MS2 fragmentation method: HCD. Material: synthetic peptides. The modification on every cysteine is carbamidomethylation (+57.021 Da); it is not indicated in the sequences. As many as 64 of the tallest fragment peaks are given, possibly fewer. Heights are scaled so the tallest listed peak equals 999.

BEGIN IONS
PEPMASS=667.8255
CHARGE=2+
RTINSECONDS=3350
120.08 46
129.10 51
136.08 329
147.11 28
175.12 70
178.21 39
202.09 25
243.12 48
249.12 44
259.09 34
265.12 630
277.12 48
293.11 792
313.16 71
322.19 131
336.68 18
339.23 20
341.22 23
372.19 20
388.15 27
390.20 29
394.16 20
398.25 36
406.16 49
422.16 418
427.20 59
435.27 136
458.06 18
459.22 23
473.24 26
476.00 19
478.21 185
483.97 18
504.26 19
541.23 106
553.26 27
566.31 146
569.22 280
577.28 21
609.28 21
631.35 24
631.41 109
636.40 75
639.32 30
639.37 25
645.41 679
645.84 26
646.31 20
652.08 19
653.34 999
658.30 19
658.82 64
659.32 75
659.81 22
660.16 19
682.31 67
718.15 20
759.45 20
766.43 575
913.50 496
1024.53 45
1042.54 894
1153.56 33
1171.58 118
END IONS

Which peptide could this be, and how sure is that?
YEEFISMIFR (99%)

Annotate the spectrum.
  175.12 y1
  322.19 y2
  435.27 y3
  566.31 y4
  653.34 y5
  766.43 y6
  913.50 y7
  1042.54 y8
  1171.58 y9
  293.11 b2
  422.16 b3
  569.22 b4
  682.31 b5
  1024.53 y8-H2O
  1153.56 y9-H2O
  265.12 a2
  394.16 a3
  541.23 a4
  658.82 precursor-H2O++
  249.12 int. EF-CO
  259.09 int. EE
  277.12 int. EF
  372.19 int. EFI-H2O
  388.15 int. EEF-H2O
  390.20 int. EFI
  406.16 int. EEF
  120.08 imm. F
  136.08 imm. Y
  659.32 precursor-H2O++ 13C

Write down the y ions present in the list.
y1, y2, y3, y4, y5, y6, y7, y8 and y9.

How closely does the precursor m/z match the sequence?
The calculated m/z is 667.8261, so the error is -0.9 ppm.

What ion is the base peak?
m/z 653.34 is y5: the last 5 residues (SMIFR), charge 1+.